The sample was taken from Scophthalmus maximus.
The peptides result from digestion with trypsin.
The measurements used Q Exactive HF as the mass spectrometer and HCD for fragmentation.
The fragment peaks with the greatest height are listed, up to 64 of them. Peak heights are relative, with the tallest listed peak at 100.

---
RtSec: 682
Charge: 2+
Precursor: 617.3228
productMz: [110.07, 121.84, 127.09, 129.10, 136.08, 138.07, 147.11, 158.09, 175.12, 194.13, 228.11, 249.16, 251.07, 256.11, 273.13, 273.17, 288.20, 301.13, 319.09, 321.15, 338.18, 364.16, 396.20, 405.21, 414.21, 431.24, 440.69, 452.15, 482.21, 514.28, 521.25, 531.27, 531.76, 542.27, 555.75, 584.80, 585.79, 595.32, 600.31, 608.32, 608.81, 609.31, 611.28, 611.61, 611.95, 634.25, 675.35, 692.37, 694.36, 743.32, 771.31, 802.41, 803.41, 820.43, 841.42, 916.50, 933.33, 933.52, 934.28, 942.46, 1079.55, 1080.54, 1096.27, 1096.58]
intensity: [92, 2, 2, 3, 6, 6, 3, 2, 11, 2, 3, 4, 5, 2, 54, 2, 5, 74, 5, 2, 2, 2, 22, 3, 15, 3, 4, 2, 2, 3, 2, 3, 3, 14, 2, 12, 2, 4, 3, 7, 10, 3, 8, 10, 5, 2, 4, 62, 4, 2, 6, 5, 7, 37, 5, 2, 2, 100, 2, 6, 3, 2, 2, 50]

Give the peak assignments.
Imm-H (110.07); Imm-Y (136.08); y1-NH3 (158.09); y1 (175.12); a2 (273.13); b2 (301.13); y2-NH3 (321.15); y2 (338.18); b3-H2O (396.20); int. YIQ (405.21); b3 (414.21); a4 (514.28); b4 (542.27); y5 (595.32); prec-H2O++ (608.32); prec-NH3++ (608.81); y6-NH3 (675.35); y6 (692.37); y7-H2O (802.41); y7-NH3 (803.41); y7 (820.43); y8-NH3 (916.50); y8 (933.52); y9-NH3 (1079.55); y9 (1096.58)

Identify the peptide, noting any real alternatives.
HYIQPGTVYR
Confidence: 0.99

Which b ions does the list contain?
b2, b3 and b4.

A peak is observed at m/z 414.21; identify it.
m/z 414.21, ion b3, the first 3 residues (HYI), charge 1+.

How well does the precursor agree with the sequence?
The error is +0.7 ppm relative to the theoretical m/z of 617.3224.